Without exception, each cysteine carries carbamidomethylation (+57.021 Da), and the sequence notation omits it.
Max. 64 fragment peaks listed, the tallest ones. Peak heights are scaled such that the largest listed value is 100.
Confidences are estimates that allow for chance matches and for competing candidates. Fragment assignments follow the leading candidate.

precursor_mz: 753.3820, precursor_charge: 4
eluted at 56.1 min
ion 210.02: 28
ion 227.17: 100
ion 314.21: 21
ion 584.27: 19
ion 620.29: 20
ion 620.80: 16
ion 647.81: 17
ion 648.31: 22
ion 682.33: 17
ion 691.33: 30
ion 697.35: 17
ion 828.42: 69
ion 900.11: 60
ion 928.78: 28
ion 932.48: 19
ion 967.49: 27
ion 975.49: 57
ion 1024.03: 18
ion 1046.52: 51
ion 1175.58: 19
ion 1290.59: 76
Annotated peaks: 227.17 -> b2, 1290.59 -> y11, 828.42 -> y7, 975.49 -> y8, 1046.52 -> y9, 928.78 -> y27 3+, 314.21 -> b3, 1175.58 -> y10, 584.27 -> int. PEGGDK
Rank 1: ILSPEGGDKPTGELAAAIDEAFGSFDKFK, probability 0.90
Chemical formula: C136H208N32O45
Explained intensity: 60%
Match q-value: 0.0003
From protein: Superoxide dismutase (RAM_43515, A0A9R0P6M6)
Protein positions: 82-110
Taxon: Amycolatopsis mediterranei
Neutral mass: 3009.499 Da
Order taken from the database: P4-I18, G23-K29

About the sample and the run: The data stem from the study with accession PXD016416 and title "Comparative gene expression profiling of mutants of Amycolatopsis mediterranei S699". The sample was sourced from Amycolatopsis mediterranei S699. Experimental condition: material: cells. Digestion enzyme: trypsin. MS used: Q Exactive.